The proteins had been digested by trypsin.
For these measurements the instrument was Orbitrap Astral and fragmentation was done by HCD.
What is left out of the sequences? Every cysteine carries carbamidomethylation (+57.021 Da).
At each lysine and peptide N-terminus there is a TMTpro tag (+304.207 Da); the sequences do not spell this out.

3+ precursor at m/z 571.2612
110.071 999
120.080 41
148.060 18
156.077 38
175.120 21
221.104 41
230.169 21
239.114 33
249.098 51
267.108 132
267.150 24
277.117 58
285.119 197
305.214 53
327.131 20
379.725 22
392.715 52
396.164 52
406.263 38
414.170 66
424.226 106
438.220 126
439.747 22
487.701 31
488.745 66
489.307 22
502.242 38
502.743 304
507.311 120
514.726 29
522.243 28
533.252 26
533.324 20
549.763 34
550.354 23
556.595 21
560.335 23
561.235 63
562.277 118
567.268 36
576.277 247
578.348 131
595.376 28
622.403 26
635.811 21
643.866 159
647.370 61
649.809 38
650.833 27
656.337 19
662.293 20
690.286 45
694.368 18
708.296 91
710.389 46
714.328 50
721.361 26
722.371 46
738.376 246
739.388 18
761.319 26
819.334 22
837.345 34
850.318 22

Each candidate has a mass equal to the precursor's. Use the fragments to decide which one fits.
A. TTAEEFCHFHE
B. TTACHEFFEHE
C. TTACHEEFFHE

The answer is B. Matched fragment ions of the b and y series: 6 for A, 16 for B and 13 for C.

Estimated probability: 99%
Interpreted peaks:
| m/z | ion |
|---|---|
| 110.071 | imm(H) |
| 120.080 | imm(F) |
| 148.060 | y1 |
| 267.108 | y2-H2O |
| 277.117 | internal EF |
| 285.119 | y2 |
| 305.214 | intact tag |
| 406.263 | b1 |
| 414.170 | y3 |
| 438.220 | b5++ |
| 487.701 | y7++ |
| 489.307 | b2-H2O |
| 502.743 | b6++ |
| 507.311 | b2 |
| 550.354 | a3 |
| 560.335 | b3-H2O |
| 561.235 | y4 |
| 567.268 | b7-H2O++ |
| 576.277 | b7++ |
| 578.348 | b3 |
| 649.809 | b8++ |
| 690.286 | y5-H2O |
| 708.296 | y5 |
| 714.328 | b9++ |
| 738.376 | b4 |
| 819.334 | y6-H2O |
| 837.345 | y6 |